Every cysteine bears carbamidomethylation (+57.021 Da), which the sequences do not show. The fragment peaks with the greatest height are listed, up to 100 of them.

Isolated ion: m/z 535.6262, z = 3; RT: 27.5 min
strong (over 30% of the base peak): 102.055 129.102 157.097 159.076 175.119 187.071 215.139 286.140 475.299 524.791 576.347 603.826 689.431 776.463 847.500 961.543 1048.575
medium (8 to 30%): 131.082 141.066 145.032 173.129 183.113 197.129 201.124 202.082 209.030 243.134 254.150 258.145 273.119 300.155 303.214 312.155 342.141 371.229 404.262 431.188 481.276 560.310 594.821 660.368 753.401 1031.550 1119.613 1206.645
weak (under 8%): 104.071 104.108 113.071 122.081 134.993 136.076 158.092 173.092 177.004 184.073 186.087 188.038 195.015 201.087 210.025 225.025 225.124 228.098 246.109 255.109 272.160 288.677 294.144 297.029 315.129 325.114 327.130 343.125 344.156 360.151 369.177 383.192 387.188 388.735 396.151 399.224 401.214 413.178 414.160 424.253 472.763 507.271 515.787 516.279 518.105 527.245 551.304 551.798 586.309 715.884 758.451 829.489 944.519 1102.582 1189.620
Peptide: VGELSASNASLTATKR
Confidence: firm, 99%
Mass error: +2.4 ppm | Bond coverage: 15 of 15 | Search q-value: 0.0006 | Measured neutral mass: 1603.857 Da | Residues whose order the peaks leave open: none
What each peak is:
102.055	Imm-E
129.102	a2
131.082	int(SA-CO)
141.066	int(SA-H2O)
157.097	b2
158.092	y1-NH3
159.076	int(SA)
173.092	int(TA)
173.129	int(LS-CO)
175.119	y1
183.113	int(LS-H2O)
184.073	int(SN-H2O)
186.087	int(NA)
187.071	int(GE)
197.129	int(LT-H2O)
201.124	int(LS)
202.082	int(SN)
215.139	int(LT)
225.124	int(EL-H2O)
228.098	int(SAS-H2O)
243.134	int(EL)
246.109	int(SAS)
254.150	int(LSA-H2O)
255.109	int(ASN-H2O)
258.145	a3
272.160	int(LSA)
273.119	int(ASN)
286.140	b3
288.677	y5(2+)
300.155	int(GEL)
303.214	y2
344.156	int(ASNA)
360.151	int(SASN)
371.229	a4
387.188	int(GELS)
388.735	y7(2+)
399.224	b4
404.262	y3
424.253	y8(2+)
472.763	y9-NH3(2+)
475.299	y4
481.276	y9(2+)
515.787	y10-H2O(2+)
516.279	y10-NH3(2+)
524.791	y10(2+)
551.304	y11-H2O(2+)
551.798	y11-NH3(2+)
560.310	y11(2+)
576.347	y5
594.821	y12-H2O(2+)
603.826	y12(2+)
660.368	y13(2+)
689.431	y6
715.884	b15(2+)
753.401	y15(2+)
758.451	y7-H2O
776.463	y7
829.489	y8-H2O
847.500	y8
944.519	y9-NH3
961.543	y9
1031.550	y10-NH3
1048.575	y10
1102.582	y11-NH3
1119.613	y11
1189.620	y12-NH3
1206.645	y12

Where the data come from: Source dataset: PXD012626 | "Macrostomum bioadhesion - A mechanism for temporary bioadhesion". Origin (species): Macrostomum lignano. Proteolytic enzyme: trypsin. Acquisition details: instrument Q Exactive, fragmentation HCD.